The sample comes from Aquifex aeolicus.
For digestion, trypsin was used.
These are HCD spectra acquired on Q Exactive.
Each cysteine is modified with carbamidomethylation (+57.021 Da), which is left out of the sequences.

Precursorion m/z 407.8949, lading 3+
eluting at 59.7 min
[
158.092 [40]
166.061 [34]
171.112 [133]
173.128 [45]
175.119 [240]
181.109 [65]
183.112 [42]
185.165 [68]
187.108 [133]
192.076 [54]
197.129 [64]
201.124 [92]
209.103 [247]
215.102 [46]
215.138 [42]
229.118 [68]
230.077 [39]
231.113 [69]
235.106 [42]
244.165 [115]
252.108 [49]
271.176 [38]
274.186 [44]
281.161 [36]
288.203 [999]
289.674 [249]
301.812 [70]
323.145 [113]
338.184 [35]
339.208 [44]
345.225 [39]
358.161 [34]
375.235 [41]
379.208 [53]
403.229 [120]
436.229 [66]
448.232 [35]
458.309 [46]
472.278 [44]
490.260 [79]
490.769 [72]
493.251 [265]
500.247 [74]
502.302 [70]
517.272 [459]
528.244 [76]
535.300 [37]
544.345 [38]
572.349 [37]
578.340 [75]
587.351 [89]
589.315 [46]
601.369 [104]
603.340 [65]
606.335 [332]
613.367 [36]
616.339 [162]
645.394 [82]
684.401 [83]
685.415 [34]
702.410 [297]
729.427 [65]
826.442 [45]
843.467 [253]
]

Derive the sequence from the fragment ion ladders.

The precursor has m/z 407.8949 and charge 3+, which gives a neutral mass of 1220.663 Da.

y ladder (C-terminus first), start = water + proton (19.018):
y1 175.119: +156.101 = R
y2 288.203: +113.084 = L/I
y3 403.229: +115.026 = D
y4 517.272: +114.043 = N
y5 616.339: +99.067 = V
y6 729.427: +113.088 = L/I
y7 843.467: +114.040 = N
Delta (MH+ - last y): 378.20 = an unread stretch

With a proton (1.007) as the starting point, the b ladder from the N-terminus reads:
b2 171.112: +170.105 = tentatively A + V, or G + L/I, order unknown
b4 379.208: +208.096 = tentatively A + H, order unknown
b5 493.251: +114.043 = N
b6 606.335: +113.084 = L/I

Reading, N- to C-terminus: (170.105 Da)(208.096 Da)NLVNDLR (unresolved stretches are given as masses). Any L could be I.

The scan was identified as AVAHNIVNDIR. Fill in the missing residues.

170.105: AV, 170.106 by calculation
208.096: AH, 208.096 by calculation
Its calculated mass is 1220.663 Da, and the precursor gives 1220.663.

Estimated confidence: confident, 99%
Explained peaks: 288.203 y2; 517.272 y4; 606.335 b6; 493.251 b5; 843.467 y7; 209.103 internal AH; 175.119 y1; 616.339 y5; 171.112 b2; 403.229 y3; 323.145 internal AHN; 201.124 internal DI-28; 578.340 a6; 500.247 y4-17; 490.769 y8(2+); 229.118 internal DI; 436.229 internal AHNI; 729.427 y6; 181.109 internal AH-28; 379.208 b4; 252.108 internal HN; 826.442 y7-17; 158.092 y1-17; 230.077 internal ND; 271.176 y2-17